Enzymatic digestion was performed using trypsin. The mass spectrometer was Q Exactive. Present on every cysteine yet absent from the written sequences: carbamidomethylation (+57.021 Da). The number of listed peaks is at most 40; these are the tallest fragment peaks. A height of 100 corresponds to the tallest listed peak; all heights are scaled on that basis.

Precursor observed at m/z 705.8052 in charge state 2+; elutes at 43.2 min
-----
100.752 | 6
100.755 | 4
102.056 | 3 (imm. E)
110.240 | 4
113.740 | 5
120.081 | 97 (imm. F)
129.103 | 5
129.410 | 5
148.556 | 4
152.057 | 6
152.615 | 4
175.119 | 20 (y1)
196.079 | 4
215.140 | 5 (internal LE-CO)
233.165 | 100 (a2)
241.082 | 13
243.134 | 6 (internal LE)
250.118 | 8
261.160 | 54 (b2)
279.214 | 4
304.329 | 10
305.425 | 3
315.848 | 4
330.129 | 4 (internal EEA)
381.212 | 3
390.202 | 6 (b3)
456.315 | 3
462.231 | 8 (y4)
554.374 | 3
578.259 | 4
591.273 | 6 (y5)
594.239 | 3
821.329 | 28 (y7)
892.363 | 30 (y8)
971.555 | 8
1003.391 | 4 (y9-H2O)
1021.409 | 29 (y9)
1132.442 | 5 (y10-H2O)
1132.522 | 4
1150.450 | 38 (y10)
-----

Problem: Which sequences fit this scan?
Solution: FLEEADDEASER
Est. probability: 99%
Next best: none

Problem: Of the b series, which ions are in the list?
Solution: b2 and b3.

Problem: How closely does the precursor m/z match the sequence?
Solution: Against the calculated m/z of 705.8046, the error is +0.8 ppm.

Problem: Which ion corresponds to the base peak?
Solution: m/z 233.165 corresponds to a2, i.e. the first 2 residues (FL), charge 1+, minus CO.